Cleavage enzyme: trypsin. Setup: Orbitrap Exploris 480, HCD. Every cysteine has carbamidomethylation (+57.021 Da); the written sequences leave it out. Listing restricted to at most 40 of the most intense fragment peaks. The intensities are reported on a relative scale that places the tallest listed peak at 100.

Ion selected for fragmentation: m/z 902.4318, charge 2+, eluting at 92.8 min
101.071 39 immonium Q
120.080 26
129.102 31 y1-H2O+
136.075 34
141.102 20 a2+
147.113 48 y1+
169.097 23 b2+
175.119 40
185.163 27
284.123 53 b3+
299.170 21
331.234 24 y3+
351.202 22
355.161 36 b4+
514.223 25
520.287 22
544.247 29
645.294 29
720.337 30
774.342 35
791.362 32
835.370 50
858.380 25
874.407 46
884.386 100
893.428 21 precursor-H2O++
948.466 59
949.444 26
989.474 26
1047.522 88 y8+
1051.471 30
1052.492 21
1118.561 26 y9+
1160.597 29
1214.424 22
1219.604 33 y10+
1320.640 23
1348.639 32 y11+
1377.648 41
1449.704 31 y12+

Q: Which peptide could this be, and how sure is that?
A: PADATETAECWQIAIK
Probability: 99%